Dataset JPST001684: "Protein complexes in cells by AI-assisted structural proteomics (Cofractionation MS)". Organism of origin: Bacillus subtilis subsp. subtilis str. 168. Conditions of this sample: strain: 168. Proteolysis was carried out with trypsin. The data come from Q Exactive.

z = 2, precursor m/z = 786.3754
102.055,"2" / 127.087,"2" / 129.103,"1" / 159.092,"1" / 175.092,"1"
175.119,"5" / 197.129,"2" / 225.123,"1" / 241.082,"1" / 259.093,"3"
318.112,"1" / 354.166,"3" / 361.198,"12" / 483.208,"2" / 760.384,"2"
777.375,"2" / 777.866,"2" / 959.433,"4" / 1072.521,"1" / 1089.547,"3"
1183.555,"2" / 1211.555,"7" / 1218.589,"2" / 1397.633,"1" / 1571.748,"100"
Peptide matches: {"[Gln->pyro-Glu]-QIEEISERNEWR": "very strong, 99%"}
Modified residues: cyclisation to pyroglutamate on the N-terminus
Precursor error: -0.9 ppm
Backbone bonds with an ion: 6 of 11
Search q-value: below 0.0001
Species: Bacillus subtilis
Fragment ions:
175.119 y1
361.198 y2
760.384 y5
1089.547 y8
1218.589 y9
225.123 b2
354.166 b3
483.208 b4
1211.555 b10
1397.633 b11
959.433 y7-NH3
1072.521 y8-NH3
197.129 a2
1183.555 a10
777.375 precursor-H2O++
777.866 precursor-NH3++
1571.748 precursor
102.055 imm. E
159.092 imm. W